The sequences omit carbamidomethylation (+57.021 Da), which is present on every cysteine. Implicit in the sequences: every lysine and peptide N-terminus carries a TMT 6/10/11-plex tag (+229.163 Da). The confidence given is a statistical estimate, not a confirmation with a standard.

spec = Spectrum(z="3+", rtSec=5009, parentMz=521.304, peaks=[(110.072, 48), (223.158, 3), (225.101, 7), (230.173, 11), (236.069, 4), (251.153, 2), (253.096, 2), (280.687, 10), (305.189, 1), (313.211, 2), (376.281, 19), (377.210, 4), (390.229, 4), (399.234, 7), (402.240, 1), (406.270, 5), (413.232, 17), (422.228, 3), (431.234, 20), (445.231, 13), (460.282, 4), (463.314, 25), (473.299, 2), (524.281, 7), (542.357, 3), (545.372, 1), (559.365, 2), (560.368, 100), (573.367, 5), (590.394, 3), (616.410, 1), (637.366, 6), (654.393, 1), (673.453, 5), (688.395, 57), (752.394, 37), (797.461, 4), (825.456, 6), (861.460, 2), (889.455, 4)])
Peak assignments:
- 376.281: y1
- 463.314: y2
- 560.368: y3
- 280.687: y3²⁺
- 673.453: y4
- 377.210: b1
- 524.281: b2
- 637.366: b3
- 752.394: b4
- 889.455: b5
- 445.231: b5²⁺
- 223.158: y2-H2O²⁺
- 542.357: y3-H2O
- 460.282: b2-CH4SO
- 573.367: b3-CH4SO
- 688.395: b4-CH4SO
- 825.456: b5-CH4SO
- 861.460: a5
- 225.101: internal-DH-CO
- 251.153: internal-HL
- 253.096: internal-DH
- 110.072: imm H
- 230.173: tag ion
Shortlist:
1) M[Oxidation]FLDHLPSK: 99%
Modifications: oxidation on M1
Theoretical neutral mass: 1560.8740 Da
Share of listed intensity explained: 82%
Bond coverage: 8 of 8
Protein: Aluminium resistance family protein (Dhaf_2723, B8FWD7)
Protein positions: 1-9
Neutral mass: 1560.890 Da
Order not shown by the fragments: none

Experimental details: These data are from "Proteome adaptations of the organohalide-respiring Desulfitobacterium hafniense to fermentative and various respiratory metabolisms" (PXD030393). The material is from Desulfitobacterium hafniense DCB-2. Experimental condition: strain: DCB-2; material: cells; extract: OFF-Gel peptide fraction; fraction: 09. Enzymatic digestion was performed using trypsin. Acquisition details: instrument Orbitrap Fusion Lumos, fragmentation HCD.